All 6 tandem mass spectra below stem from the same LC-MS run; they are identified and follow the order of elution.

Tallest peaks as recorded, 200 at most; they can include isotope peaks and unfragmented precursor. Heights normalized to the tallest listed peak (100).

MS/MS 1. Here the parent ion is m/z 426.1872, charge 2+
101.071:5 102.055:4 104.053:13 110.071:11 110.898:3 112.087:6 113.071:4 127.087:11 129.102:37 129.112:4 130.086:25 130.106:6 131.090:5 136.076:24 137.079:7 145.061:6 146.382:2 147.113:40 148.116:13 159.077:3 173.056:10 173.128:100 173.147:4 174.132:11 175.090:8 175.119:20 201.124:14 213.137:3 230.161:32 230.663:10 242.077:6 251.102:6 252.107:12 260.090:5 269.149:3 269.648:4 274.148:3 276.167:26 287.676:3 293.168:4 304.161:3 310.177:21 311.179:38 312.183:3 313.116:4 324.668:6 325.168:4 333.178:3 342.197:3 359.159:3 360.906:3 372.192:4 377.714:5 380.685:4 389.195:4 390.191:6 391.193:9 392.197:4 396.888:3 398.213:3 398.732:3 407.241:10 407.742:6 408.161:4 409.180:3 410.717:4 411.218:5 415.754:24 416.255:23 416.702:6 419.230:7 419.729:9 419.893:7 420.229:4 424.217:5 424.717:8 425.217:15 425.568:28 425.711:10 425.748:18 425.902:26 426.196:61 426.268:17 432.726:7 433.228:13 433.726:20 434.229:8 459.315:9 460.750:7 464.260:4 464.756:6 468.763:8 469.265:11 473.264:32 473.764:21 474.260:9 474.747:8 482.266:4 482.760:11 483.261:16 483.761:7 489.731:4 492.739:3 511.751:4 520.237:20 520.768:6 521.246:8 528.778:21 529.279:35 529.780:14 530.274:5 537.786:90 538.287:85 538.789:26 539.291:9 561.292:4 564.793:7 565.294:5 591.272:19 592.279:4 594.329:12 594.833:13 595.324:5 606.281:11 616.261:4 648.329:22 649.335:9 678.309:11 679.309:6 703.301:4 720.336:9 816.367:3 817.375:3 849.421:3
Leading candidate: DGSAEDTR as its M+1 isotope (0.85)
Precursor neutral mass: 850.360 Da (M+1 peak)
Matched peaks:
175.119: y1
276.167: y2
391.193: y3
520.237: y4
591.272: y5
678.309: y6
173.056: b2
260.090: b3
252.107: y4-NH3++
359.159: y7-H2O++
242.077: b3-H2O
313.116: b4-H2O
145.061: a2
102.055: imm(E)
112.087: imm(R-NH3)
129.112: imm(R)
392.197: y3 isotope
592.279: y5 isotope
679.309: y6 isotope

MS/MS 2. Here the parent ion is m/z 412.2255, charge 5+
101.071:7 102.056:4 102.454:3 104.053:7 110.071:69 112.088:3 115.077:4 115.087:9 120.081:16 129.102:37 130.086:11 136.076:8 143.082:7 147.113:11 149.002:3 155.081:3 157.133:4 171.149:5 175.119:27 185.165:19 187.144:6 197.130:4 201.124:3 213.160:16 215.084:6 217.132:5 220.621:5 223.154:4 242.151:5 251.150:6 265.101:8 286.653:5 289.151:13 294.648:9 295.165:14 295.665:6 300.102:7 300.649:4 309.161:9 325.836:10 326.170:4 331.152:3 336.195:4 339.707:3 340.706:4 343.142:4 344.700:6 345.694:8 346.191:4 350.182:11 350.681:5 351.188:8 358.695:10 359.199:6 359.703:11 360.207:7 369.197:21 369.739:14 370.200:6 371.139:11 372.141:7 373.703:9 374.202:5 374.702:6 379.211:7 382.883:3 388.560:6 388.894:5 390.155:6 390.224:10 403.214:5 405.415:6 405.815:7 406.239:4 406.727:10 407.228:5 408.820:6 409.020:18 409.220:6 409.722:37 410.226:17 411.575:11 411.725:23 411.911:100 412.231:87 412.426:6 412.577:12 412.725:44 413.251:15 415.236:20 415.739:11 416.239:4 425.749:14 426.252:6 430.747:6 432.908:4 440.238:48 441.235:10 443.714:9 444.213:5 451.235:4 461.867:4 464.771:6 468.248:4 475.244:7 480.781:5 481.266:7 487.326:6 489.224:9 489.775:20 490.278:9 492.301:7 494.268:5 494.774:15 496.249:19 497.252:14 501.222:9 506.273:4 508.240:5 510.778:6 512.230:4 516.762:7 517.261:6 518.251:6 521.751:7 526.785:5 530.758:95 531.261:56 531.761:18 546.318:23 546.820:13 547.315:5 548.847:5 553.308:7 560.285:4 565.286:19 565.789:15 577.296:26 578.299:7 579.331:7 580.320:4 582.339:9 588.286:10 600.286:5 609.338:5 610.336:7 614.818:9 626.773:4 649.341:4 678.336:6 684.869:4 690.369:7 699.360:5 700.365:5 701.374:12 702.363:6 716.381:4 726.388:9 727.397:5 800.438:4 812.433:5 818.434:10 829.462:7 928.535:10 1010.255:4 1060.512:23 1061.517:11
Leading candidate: KHDHVVLVPT(-h2o)MGALHAGHR (0.90)
Precursor error: +0.5 ppm
Precursor neutral mass: 2056.091 Da
Matched peaks:
175.119: y1
369.197: y3
440.238: y4
220.621: y4++
577.296: y5
289.151: y5++
690.369: y6
345.694: y6++
818.434: y8
409.722: y8++
475.244: y9++
516.762: y10++
565.286: y11++
614.818: y12++
518.251: b4
309.161: b5++
716.381: b6
358.695: b6++
829.462: b7
415.236: b7++
928.535: b8
464.771: b8++
432.908: b12+++
494.268: b14+++
351.188: y3-H2O
508.240: y10-NH3++
501.222: b4-NH3
600.286: b5-NH3
300.649: b5-NH3++
699.360: b6-NH3
350.182: b6-NH3++
812.433: b7-NH3
406.239: b7-H2O++
406.727: b7-NH3++
800.438: b15-H2O++
408.820: parent-NH3^5
242.151: int. GAL
343.142: int. T(-h2o)MGA
379.211: int. GALH
104.053: imm(M)
110.071: imm(H)
112.088: imm(R-NH3)
350.681: b6-NH3++ isotope
359.199: b6++ isotope
370.200: y3 isotope
407.228: b7-NH3++ isotope
410.226: y8++ isotope
415.739: b7++ isotope
416.239: b7++ 2nd isotope
517.261: y10++ isotope
565.789: y11++ isotope
578.299: y5 isotope

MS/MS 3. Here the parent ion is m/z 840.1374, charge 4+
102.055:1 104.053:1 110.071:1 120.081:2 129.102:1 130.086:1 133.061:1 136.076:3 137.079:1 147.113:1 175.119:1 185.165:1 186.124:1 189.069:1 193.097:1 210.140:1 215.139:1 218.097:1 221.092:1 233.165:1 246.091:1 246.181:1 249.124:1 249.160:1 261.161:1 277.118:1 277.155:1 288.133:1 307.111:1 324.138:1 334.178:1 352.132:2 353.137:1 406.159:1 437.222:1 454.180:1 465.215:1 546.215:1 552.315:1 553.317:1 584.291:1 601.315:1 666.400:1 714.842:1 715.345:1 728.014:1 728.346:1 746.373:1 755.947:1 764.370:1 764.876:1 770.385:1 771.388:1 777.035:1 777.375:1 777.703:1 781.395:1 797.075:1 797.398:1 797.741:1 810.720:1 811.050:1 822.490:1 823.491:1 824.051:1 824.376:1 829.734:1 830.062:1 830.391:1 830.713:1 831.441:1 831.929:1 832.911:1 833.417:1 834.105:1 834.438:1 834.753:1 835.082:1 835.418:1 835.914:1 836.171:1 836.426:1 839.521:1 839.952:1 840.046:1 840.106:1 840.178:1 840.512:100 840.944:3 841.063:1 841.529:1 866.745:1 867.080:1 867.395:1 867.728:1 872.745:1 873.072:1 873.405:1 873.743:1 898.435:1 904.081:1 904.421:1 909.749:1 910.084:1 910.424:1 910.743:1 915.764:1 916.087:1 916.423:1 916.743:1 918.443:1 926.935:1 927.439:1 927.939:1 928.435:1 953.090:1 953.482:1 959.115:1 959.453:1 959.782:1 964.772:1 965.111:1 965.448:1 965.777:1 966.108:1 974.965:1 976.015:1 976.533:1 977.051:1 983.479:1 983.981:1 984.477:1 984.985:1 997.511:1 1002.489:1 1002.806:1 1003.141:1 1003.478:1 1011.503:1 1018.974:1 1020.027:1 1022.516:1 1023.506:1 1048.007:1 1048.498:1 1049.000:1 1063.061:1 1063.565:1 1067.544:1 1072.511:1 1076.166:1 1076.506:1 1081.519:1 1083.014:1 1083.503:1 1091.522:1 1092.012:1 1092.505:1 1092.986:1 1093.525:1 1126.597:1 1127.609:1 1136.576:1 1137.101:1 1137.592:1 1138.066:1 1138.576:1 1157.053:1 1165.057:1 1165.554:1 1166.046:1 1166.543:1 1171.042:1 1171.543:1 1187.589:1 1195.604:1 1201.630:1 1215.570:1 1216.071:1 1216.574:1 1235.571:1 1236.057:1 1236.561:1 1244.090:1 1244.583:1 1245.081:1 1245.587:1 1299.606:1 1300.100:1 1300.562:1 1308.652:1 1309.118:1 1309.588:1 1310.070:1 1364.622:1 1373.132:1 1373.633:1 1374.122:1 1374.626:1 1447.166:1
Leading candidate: MGYLFEEGTFSEIGMHVRHNCHNFGMGKK as its M+1 isotope (0.99)
Precursor neutral mass: 3356.520 Da (M+1 peak)
Matched peaks:
147.113: y1
334.178: y6++
781.395: y7
714.842: y12++
764.370: y13++
832.911: y14++
898.435: y15++
926.935: y16++
983.479: y17++
1048.007: y18++
1091.522: y19++
728.014: y19+++
1165.057: y20++
777.035: y20+++
1215.570: y21++
810.720: y21+++
1244.090: y22++
829.734: y22+++
872.745: y23+++
1373.132: y24++
915.764: y24+++
964.772: y25+++
1002.489: y26+++
189.069: b2
352.132: b3
465.215: b4
129.102: y1-H2O
130.086: y1-NH3
974.965: y17-NH3++
1083.014: y19-NH3++
1235.571: y22-NH3++
1299.606: y23-H2O++
1300.100: y23-NH3++
1364.622: y24-NH3++
324.138: a3
437.222: a4
186.124: int. GK
193.097: int. GY-CO
221.092: int. GY
233.165: int. LF-CO
246.091: int. GMG
249.124: int. TF
249.160: int. YL-CO
261.161: int. LF
277.118: int. FE
277.155: int. YL
406.159: int. FEE
102.055: imm(E)
104.053: imm(M)
110.071: imm(H)
120.081: imm(F)
136.076: imm(Y)
137.079: imm(Y) isotope
353.137: b3 isotope
715.345: y12++ isotope
728.346: y19+++ isotope
764.876: y13++ isotope
777.375: y20+++ isotope
777.703: y20+++ 2nd isotope
811.050: y21+++ isotope
830.062: y22+++ isotope
830.391: y22+++ 2nd isotope
833.417: y14++ isotope
873.072: y23+++ isotope
873.405: y23+++ 2nd isotope
873.743: y23+++ 3rd isotope
927.439: y16++ isotope
927.939: y16++ 2nd isotope
928.435: y16++ 3rd isotope
965.111: y25+++ isotope
965.448: y25+++ 2nd isotope
965.777: y25+++ 3rd isotope
983.981: y17++ isotope
984.477: y17++ 2nd isotope
984.985: y17++ 3rd isotope
1165.554: y20++ isotope
1166.046: y20++ 2nd isotope
1166.543: y20++ 3rd isotope
1216.071: y21++ isotope
1216.574: y21++ 2nd isotope
1244.583: y22++ isotope
1245.081: y22++ 2nd isotope
1245.587: y22++ 3rd isotope
1373.633: y24++ isotope

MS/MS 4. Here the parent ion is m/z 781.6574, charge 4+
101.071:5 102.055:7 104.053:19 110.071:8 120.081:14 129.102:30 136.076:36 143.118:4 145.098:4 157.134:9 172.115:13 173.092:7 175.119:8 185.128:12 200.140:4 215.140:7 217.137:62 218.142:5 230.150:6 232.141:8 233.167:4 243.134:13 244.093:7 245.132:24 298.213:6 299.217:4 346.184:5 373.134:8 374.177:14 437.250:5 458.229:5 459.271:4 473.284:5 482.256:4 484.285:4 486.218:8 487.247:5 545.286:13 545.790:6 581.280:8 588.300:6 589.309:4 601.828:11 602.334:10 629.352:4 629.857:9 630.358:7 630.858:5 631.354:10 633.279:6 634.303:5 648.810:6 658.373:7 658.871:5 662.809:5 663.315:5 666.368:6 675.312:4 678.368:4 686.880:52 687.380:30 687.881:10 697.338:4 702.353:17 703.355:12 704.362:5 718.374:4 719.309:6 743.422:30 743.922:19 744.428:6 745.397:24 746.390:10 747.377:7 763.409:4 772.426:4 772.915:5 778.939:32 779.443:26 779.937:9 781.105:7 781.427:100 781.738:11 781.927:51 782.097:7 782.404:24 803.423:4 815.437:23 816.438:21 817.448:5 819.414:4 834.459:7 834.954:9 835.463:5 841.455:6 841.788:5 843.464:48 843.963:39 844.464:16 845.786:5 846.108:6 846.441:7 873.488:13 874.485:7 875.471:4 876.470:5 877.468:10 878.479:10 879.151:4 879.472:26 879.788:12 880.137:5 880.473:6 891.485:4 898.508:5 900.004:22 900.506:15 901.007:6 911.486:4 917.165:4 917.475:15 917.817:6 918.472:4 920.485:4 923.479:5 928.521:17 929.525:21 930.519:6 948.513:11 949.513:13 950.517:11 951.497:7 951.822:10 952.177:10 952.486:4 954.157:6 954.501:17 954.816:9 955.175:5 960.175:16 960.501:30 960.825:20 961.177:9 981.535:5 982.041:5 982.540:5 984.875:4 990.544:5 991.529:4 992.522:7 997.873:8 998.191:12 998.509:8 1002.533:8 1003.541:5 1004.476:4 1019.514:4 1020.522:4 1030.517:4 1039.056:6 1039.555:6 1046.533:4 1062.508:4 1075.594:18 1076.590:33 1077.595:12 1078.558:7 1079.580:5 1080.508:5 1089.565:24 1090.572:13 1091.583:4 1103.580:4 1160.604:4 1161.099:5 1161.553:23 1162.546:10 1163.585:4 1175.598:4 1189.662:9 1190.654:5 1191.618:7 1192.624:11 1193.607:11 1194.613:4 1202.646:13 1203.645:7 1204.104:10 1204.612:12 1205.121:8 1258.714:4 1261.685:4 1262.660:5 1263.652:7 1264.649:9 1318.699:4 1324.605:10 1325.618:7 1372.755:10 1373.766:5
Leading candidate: MLELTKSNEDYLEAIGLLSEKNGTAQVR as its M+1 isotope (0.99)
Precursor neutral mass: 3122.600 Da (M+1 peak)
Matched peaks:
175.119: y1
473.284: y4
631.354: y6
745.397: y7
873.488: y8
437.250: y8++
1002.533: y9
1089.565: y10
545.286: y10++
1202.646: y11
601.828: y11++
658.373: y12++
1372.755: y13
686.880: y13++
743.422: y14++
778.939: y15++
843.464: y16++
900.004: y17++
981.535: y18++
1039.056: y19++
1103.580: y20++
1160.604: y21++
1204.104: y22++
845.786: y23+++
1318.699: y24++
917.165: y25+++
960.175: y26+++
997.873: y27+++
245.132: b2
374.177: b3
588.300: b5
803.423: b7
917.475: b8
1046.533: b9
1161.553: b10
581.280: b10++
1324.605: b11
662.809: b11++
678.368: y13-NH3++
834.459: y16-H2O++
834.954: y16-NH3++
891.485: y17-NH3++
952.486: b17-NH3++
217.137: a2
346.184: a3
145.098: int. TA-CO
157.134: int. AI-CO
173.092: int. TA
185.128: int. AI
215.140: int. LT
230.150: int. TK
243.134: int. LE
244.093: int. NE
101.071: imm(Q)
102.055: imm(E)
104.053: imm(M)
136.076: imm(Y)
218.142: a2 isotope
545.790: y10++ isotope
589.309: b5 isotope
602.334: y11++ isotope
658.871: y12++ isotope
663.315: b11++ isotope
687.380: y13++ isotope
687.881: y13++ 2nd isotope
743.922: y14++ isotope
744.428: y14++ 2nd isotope
779.443: y15++ isotope
835.463: y16-NH3++ isotope
843.963: y16++ isotope
844.464: y16++ 2nd isotope
874.485: y8 isotope
900.506: y17++ isotope
901.007: y17++ 2nd isotope
918.472: b8 isotope
982.041: y18++ isotope
982.540: y18++ 2nd isotope
1003.541: y9 isotope
1039.555: y19++ isotope
1090.572: y10 isotope
1091.583: y10 2nd isotope
1161.099: y21++ isotope
1203.645: y11 isotope
1204.612: y22++ isotope
1205.121: y22++ 2nd isotope
1325.618: b11 isotope
1373.766: y13 isotope

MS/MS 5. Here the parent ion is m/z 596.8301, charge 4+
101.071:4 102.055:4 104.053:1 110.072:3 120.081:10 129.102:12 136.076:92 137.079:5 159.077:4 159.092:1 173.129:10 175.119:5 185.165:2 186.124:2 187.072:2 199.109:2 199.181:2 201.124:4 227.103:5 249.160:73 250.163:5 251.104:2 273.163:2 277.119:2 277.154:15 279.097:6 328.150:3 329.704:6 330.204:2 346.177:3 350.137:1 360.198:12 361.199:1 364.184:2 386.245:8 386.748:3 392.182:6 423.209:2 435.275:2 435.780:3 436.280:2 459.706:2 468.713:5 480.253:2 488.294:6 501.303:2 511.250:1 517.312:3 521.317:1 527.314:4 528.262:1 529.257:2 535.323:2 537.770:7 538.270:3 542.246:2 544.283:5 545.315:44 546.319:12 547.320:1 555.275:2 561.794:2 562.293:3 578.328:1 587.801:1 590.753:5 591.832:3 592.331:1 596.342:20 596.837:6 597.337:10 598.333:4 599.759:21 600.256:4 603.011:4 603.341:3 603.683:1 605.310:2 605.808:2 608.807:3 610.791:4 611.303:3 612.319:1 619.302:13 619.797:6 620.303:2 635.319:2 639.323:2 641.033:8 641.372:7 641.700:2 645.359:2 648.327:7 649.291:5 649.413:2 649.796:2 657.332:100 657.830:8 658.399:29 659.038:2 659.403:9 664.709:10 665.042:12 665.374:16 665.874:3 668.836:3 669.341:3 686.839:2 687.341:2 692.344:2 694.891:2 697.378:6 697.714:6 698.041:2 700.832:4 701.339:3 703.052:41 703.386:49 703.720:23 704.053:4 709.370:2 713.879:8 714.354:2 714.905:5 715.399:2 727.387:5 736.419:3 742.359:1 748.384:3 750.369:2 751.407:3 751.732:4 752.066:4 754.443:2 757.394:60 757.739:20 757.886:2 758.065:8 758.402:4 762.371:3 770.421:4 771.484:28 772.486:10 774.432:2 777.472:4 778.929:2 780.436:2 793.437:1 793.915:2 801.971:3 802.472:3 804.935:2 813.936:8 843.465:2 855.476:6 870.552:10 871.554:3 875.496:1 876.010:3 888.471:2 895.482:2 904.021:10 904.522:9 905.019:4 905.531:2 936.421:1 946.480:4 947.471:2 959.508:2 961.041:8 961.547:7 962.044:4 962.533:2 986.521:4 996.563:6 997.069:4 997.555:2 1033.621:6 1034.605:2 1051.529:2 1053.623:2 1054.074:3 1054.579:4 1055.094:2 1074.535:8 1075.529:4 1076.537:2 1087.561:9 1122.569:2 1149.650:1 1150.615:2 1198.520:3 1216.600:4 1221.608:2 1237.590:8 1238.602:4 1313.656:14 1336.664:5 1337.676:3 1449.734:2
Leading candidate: LYDANGFTRIAQYVLLGKGGAR as its M+1 isotope (0.99)
Precursor neutral mass: 2383.291 Da (M+1 peak)
Matched peaks:
175.119: y1
360.198: y4
488.294: y5
545.315: y6
273.163: y6++
658.399: y7
329.704: y7++
771.484: y8
386.245: y8++
870.552: y9
435.780: y9++
1033.621: y10
517.312: y10++
501.303: y14+++
801.971: y15++
904.021: y17++
603.011: y17+++
961.041: y18++
641.033: y18+++
996.563: y19++
664.709: y19+++
1054.074: y20++
703.052: y20+++
277.154: b2
392.182: b3
249.160: a2
364.184: a3
159.077: int. DA-CO
186.124: int. GK
187.072: int. DA
251.104: int. YD-CO
279.097: int. YD
350.137: int. YDA
101.071: imm(Q)
120.081: imm(F)
136.076: imm(Y)
137.079: imm(Y) isotope
250.163: a2 isotope
330.204: y7++ isotope
361.199: y4 isotope
386.748: y8++ isotope
436.280: y9++ isotope
546.319: y6 isotope
547.320: y6 2nd isotope
603.341: y17+++ isotope
641.372: y18+++ isotope
641.700: y18+++ 2nd isotope
659.403: y7 isotope
665.042: y19+++ isotope
665.374: y19+++ 2nd isotope
703.386: y20+++ isotope
703.720: y20+++ 2nd isotope
704.053: y20+++ 3rd isotope
772.486: y8 isotope
802.472: y15++ isotope
871.554: y9 isotope
904.522: y17++ isotope
905.019: y17++ 2nd isotope
961.547: y18++ isotope
962.044: y18++ 2nd isotope
997.069: y19++ isotope
1054.579: y20++ isotope

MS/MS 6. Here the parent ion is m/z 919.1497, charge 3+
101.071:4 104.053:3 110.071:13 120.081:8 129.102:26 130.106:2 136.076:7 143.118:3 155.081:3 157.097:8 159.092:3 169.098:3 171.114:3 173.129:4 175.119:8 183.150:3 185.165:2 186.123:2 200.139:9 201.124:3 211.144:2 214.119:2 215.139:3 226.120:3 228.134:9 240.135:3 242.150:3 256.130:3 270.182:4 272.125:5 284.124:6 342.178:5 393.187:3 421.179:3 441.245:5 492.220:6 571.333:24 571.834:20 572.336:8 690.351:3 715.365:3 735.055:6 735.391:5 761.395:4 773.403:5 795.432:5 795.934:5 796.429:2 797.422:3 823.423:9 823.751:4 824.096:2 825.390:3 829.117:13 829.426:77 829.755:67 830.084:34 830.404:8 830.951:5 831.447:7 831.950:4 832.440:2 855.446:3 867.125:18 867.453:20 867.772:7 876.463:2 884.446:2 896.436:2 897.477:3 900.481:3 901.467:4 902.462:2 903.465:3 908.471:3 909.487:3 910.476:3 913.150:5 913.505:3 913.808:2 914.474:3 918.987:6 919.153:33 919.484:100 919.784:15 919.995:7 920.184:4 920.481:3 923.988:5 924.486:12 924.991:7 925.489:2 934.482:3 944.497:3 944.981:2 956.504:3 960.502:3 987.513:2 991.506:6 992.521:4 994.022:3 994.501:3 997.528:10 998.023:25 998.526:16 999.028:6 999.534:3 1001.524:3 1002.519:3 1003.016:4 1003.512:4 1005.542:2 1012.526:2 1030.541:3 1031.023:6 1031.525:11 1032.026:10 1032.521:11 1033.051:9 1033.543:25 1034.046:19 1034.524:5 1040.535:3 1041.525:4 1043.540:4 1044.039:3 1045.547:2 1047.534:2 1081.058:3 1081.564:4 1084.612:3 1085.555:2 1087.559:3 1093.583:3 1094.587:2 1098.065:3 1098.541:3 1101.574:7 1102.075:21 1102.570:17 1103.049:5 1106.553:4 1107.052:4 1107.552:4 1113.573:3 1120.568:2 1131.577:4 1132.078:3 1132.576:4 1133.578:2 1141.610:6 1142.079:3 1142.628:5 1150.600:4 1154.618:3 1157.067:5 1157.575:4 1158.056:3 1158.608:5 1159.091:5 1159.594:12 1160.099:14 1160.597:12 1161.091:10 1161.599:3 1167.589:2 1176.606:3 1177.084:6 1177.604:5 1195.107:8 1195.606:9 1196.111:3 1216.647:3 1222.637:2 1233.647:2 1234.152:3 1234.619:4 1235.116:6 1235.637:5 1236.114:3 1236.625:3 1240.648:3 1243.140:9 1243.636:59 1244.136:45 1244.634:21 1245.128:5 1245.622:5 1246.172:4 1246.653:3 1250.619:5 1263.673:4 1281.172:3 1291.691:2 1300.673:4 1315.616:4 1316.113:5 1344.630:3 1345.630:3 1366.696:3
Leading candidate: GVLPADHAFWAGLYDQRGWVNILR as its M+1 isotope (0.90)
Precursor neutral mass: 2754.427 Da (M+1 peak)
Matched peaks:
175.119: y1
571.333: y9++
795.432: y13++
830.951: y14++
923.988: y15++
997.528: y16++
1033.051: y17++
1101.574: y18++
1159.091: y19++
1243.140: y21++
157.097: b2
270.182: b3
690.351: b7
761.395: b8
908.471: b9
1120.568: b20++
1234.619: y21-NH3++
129.102: a2
913.150: parent-NH3+++
242.150: int. AGL
284.124: int. PAD
492.220: int. PADHA
101.071: imm(Q)
110.071: imm(H)
120.081: imm(F)
136.076: imm(Y)
159.092: imm(W)
130.106: a2 isotope
571.834: y9++ isotope
572.336: y9++ 2nd isotope
795.934: y13++ isotope
796.429: y13++ 2nd isotope
831.447: y14++ isotope
831.950: y14++ 2nd isotope
924.486: y15++ isotope
924.991: y15++ 2nd isotope
925.489: y15++ 3rd isotope
998.023: y16++ isotope
998.526: y16++ 2nd isotope
999.028: y16++ 3rd isotope
1102.075: y18++ isotope
1102.570: y18++ 2nd isotope
1159.594: y19++ isotope
1160.099: y19++ 2nd isotope
1160.597: y19++ 3rd isotope
1235.116: y21-NH3++ isotope
1243.636: y21++ isotope
1244.136: y21++ 2nd isotope
1244.634: y21++ 3rd isotope

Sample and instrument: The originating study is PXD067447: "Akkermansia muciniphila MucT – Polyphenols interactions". The sample under study is from Akkermansia muciniphila ATCC BAA-835. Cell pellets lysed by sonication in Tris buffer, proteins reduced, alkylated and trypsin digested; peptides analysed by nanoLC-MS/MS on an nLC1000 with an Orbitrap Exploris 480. Sample details: strain: MucT (ATCC BAA-835); material: cells; medium: basal medium; treatment: vehicle control; time: 21 h. Proteolysis was carried out with trypsin. Tandem mass spectra were obtained on Orbitrap Exploris 480 by means of HCD fragmentation.